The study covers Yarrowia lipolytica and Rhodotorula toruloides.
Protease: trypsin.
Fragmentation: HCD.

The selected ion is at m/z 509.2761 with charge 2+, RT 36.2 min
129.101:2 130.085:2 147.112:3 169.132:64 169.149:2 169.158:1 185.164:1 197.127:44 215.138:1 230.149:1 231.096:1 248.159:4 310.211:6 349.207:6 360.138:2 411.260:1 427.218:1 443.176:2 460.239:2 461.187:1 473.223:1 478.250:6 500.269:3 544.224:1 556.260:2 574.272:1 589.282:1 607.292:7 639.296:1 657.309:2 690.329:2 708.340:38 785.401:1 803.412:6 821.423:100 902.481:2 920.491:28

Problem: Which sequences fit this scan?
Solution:
- PVITEETTK 99%

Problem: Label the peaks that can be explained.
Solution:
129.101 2 y1-H2O+
130.085 2 y1-NH3+
147.112 3 y1+
169.132 64 a2+
169.149 2 n/a
169.158 1 n/a
185.164 1 n/a
197.127 44 b2+
215.138 1 int. IT
230.149 1 y2-H2O+
231.096 1 int. TE
248.159 4 y2+
310.211 6 b3+
349.207 6 y3+
360.138 2 int. TEE
411.260 1 b4+
427.218 1 n/a
443.176 2 n/a
460.239 2 y4-H2O+
461.187 1 int. TEET
473.223 1 int. ITEE
478.250 6 y4+
500.269 3 prec-H2O++
544.224 1 n/a
556.260 2 n/a
574.272 1 n/a
589.282 1 y5-H2O+
607.292 7 y5+
639.296 1 n/a
657.309 2 n/a
690.329 2 y6-H2O+
708.340 38 y6+
785.401 1 n/a
803.412 6 y7-H2O+
821.423 100 y7+
902.481 2 y8-H2O+
920.491 28 y8+

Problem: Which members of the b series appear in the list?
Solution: b2, b3 and b4.

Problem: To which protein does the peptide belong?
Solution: Pheromone-processing carboxypeptidase KEX1 (Rt10032_c19g6174, A0A511KP58, Rhodotorula toruloides), residues 1342 to 1350 (shared; other genes: 2).